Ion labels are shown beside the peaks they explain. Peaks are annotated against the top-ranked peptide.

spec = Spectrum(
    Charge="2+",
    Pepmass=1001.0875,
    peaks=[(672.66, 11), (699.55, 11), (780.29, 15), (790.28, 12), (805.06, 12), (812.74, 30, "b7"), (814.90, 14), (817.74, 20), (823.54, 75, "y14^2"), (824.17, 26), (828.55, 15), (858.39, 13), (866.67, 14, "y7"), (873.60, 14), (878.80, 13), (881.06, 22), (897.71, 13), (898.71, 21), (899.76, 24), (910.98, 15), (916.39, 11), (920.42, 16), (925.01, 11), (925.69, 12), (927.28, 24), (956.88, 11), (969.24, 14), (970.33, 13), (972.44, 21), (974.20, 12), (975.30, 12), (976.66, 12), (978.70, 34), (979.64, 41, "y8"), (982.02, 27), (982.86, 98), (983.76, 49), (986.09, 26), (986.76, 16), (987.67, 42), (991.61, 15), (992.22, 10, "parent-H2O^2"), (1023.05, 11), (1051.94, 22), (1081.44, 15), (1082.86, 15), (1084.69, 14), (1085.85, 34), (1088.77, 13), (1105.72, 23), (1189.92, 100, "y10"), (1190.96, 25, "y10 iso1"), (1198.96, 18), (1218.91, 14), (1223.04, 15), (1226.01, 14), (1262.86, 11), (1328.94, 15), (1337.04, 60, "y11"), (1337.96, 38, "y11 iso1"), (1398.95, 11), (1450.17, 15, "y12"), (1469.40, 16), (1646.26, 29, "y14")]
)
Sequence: ELLPVLFPLLYEQTVVK
How sure: fairly high
Error: +0.3 ppm
Matched intensity: 30%
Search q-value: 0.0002
Organism: Selaginella moellendorffii
Neutral mass: 2000.160 Da

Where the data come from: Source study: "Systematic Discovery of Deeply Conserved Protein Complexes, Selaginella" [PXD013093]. Sample source (organism): Selaginella moellendorffii. The sample: run type: fraction series; material: green tissue; extract: native protein extract, size exclusion chromatography; fraction: SEC fraction 12. Proteolytic enzyme: trypsin. Measured on Orbitrap Fusion Lumos. Fragment m/z values are accurate only to about 0.5.